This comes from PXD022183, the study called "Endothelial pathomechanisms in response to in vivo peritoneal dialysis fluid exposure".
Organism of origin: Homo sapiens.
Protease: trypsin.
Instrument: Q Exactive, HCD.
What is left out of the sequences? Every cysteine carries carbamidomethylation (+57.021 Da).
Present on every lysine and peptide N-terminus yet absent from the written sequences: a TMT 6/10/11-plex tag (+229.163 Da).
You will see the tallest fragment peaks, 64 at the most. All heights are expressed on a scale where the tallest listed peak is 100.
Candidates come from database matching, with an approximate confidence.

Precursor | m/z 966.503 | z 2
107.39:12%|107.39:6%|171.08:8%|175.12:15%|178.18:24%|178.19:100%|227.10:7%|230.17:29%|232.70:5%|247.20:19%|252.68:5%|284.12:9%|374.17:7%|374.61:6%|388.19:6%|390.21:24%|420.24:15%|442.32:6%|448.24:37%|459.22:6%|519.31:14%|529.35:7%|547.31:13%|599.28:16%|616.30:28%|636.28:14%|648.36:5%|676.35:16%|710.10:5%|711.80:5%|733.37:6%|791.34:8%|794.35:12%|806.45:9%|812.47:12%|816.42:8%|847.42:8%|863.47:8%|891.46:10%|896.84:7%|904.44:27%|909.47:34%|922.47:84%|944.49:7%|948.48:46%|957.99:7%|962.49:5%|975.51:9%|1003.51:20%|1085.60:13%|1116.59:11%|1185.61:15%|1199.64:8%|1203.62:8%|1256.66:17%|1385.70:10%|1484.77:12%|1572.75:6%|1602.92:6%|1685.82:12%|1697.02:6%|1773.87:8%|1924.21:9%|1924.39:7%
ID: W(diox)VEGNGVLSLPEGTGR
Chance of being right: 90%
Modifications: dioxidation on W1
Calculated monoisotopic mass: 1930.9951 Da
Bonds covered: 12 of 15
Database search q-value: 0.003
Organism: Homo sapiens
Order not shown by the fragments: P11-E12, G13-G15
Fragment assignments:
107.39:12% "none"|107.39:6% "none"|171.08:8% "none"|175.12:15% "y(1)"|178.18:24% "none"|178.19:100% "none"|227.10:7% "none"|230.17:29% "whole tag"|232.70:5% "none"|247.20:19% "none"|252.68:5% "none"|284.12:9% "internal-PEG"|374.17:7% "none"|374.61:6% "none"|388.19:6% "none"|390.21:24% "y(4)"|420.24:15% "a(1)"|442.32:6% "none"|448.24:37% "b(1)"|459.22:6% "none"|519.31:14% "a(2)"|529.35:7% "none"|547.31:13% "b(2)"|599.28:16% "y(6)-NH3"|616.30:28% "y(6)"|636.28:14% "none"|648.36:5% "a(3)"|676.35:16% "b(3)"|710.10:5% "none"|711.80:5% "none"|733.37:6% "b(4)"|791.34:8% "none"|794.35:12% "none"|806.45:9% "none"|812.47:12% "none"|816.42:8% "y(8)"|847.42:8% "b(5)"|863.47:8% "none"|891.46:10% "none"|896.84:7% "none"|904.44:27% "b(6)"|909.47:34% "none"|922.47:84% "none"|944.49:7% "none"|948.48:46% "none"|957.99:7% "prec-NH3^2+"|962.49:5% "none"|975.51:9% "a(7)"|1003.51:20% "b(7)"|1085.60:13% "y(11)"|1116.59:11% "b(8)"|1185.61:15% "b(9)-H2O"|1199.64:8% "y(12)"|1203.62:8% "b(9)"|1256.66:17% "y(13)"|1385.70:10% "y(14)"|1484.77:12% "y(15)"|1572.75:6% "none"|1602.92:6% "none"|1685.82:12% "none"|1697.02:6% "none"|1773.87:8% "none"|1924.21:9% "none"|1924.39:7% "none"